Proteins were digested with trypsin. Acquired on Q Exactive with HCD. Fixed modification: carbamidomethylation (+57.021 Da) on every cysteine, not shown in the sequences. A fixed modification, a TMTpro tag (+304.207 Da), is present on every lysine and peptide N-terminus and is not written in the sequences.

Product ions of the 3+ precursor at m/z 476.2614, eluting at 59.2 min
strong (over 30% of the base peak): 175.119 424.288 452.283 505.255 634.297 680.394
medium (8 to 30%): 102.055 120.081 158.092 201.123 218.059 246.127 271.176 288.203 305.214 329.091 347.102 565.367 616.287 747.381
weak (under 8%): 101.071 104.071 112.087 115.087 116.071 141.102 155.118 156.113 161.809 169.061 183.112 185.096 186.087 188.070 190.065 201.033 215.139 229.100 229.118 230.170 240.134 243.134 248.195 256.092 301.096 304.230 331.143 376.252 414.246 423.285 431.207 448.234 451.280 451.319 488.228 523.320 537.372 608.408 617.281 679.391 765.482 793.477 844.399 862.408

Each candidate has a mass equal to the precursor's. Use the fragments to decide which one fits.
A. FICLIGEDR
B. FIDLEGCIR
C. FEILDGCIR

Option B, FIDLEGCIR. Matched b and y ions stand at 4 for A, 11 for B and 5 for C.

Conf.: high
Peak annotations: 102.055 immonium E, 112.087 immonium R-17, 120.081 immonium F, 158.092 y1-17, 175.119 y1, 190.065 int(GC-28), 201.123 int(ID-28), 215.139 int(LE-28), 218.059 int(GC), 229.118 int(ID), 243.134 int(LE), 271.176 y2-17, 288.203 y2, 305.214 intact tag, 329.091 int(EGC-18), 331.143 int(GCI), 347.102 int(EGC), 424.288 a1, 431.207 y3-17, 448.234 y3, 452.283 b1, 488.228 y4-17, 505.255 y4, 537.372 a2, 565.367 b2, 616.287 y5-18, 634.297 y5, 680.394 b3, 747.381 y6, 765.482 a4, 793.477 b4, 844.399 y7-18, 862.408 y7